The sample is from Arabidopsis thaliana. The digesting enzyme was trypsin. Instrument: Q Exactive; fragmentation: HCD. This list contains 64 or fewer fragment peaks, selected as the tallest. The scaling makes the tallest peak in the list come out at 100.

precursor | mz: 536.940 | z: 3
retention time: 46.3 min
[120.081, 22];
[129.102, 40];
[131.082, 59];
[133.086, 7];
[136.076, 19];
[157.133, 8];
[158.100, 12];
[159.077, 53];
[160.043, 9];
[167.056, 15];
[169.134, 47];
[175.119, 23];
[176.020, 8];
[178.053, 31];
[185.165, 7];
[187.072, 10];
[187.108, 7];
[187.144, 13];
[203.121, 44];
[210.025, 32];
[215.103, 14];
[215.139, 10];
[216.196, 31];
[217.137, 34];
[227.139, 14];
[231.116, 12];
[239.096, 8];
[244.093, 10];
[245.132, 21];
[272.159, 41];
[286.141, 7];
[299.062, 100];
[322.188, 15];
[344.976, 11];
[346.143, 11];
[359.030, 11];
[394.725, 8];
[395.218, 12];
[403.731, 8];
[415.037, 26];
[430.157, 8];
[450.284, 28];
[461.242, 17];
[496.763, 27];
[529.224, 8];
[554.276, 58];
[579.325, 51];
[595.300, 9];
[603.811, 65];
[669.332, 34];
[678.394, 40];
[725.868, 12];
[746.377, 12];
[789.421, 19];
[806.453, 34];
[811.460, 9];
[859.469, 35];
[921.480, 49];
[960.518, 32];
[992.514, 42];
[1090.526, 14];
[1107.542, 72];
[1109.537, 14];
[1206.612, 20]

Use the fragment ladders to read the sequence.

The precursor's neutral mass is 1607.798 Da, given m/z 536.940 and charge 3+.

y series, C-terminal end first, starting from the mass of water plus a proton (19.018):
y1 175.119: +156.101 = R
y2 322.188: +147.069 = F
y3 450.284: +128.096 = K
y4 579.325: +129.041 = E
y5 678.394: +99.069 = V
y6 806.453: +128.059 = Q
y7 921.480: +115.027 = D
y8 992.514: +71.034 = A
y9 1107.542: +115.028 = D
y10 1206.612: +99.070 = V
Step from the final y ion to the whole peptide (MH+): 402.19 = residues left unassigned

b ladder from the N-terminus, baseline proton = 1.007:
b2 159.077: +158.070 = a mass that would fit A + S, or G + T
b3 272.159: +113.082 = L/I

Across the two ladders, b 272.159 to the complement of y 1206.612: 131.04 = M

That gives [gap 158.070]LMVDADQVEKFR; these steps do not settle the rest. Mass does not tell L from I, so L stands for either.

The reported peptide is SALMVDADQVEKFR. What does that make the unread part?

Gap 158.070 -> SA (158.069)
Its calculated mass is 1607.798 Da, and the precursor gives 1607.798.

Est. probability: 99%
Assignments:
m/z 175.119: y1+
m/z 322.188: y2+
m/z 450.284: y3+
m/z 579.325: y4+
m/z 678.394: y5+
m/z 806.453: y6+
m/z 403.731: y6++
m/z 921.480: y7+
m/z 461.242: y7++
m/z 992.514: y8+
m/z 496.763: y8++
m/z 1107.542: y9+
m/z 554.276: y9++
m/z 1206.612: y10+
m/z 603.811: y10++
m/z 669.332: y11++
m/z 725.868: y12++
m/z 159.077: b2+
m/z 272.159: b3+
m/z 789.421: y6-NH3+
m/z 394.725: y6-H2O++
m/z 395.218: y6-NH3++
m/z 1090.526: y9-NH3+
m/z 595.300: y10-NH3++
m/z 131.082: a2+
m/z 187.072: internal-DA
m/z 187.108: internal-VD-CO
m/z 203.121: internal-MV-CO
m/z 215.103: internal-VD
m/z 217.137: internal-LM-CO
m/z 231.116: internal-MV
m/z 244.093: internal-DQ
m/z 245.132: internal-LM
m/z 286.141: internal-VDA
m/z 346.143: internal-MVD
m/z 430.157: internal-DADQ
m/z 120.081: Imm-F